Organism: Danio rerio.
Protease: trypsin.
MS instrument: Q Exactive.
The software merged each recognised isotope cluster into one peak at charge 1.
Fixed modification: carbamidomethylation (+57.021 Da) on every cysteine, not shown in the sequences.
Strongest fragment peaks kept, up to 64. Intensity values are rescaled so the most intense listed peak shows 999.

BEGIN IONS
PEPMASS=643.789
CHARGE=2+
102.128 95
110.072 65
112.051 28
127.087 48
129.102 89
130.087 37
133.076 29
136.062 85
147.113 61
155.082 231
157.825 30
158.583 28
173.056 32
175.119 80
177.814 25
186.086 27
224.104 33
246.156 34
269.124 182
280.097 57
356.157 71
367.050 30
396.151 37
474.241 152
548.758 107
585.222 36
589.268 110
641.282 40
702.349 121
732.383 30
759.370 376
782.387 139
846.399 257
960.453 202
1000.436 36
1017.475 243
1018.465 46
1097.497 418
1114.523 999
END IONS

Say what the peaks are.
[(175.119, "y1"), (246.156, "y2"), (474.241, "y4"), (589.268, "y5"), (702.349, "y6"), (759.370, "y7"), (846.399, "y8"), (960.453, "y9"), (1017.475, "y10"), (1114.523, "y11"), (173.056, "b2"), (585.222, "b7"), (1000.436, "y10-NH3"), (1097.497, "y11-NH3"), (548.758, "y11-H2O(2+)"), (127.087, "internal PG-CO"), (155.082, "internal PG"), (186.086, "internal NA"), (269.124, "internal PGN"), (356.157, "internal PGNS")]

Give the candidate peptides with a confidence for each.
- GDPGNSGLDNNAR, probability 0.99

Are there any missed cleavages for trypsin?
The peptide contains none.

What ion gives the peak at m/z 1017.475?
Peak m/z 1017.475 -> y10: the last 10 residues (GNSGLDNNAR), charge 1+.

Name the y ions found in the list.
y1, y2, y4, y5, y6, y7, y8, y9, y10 and y11.

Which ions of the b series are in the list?
b2 and b7.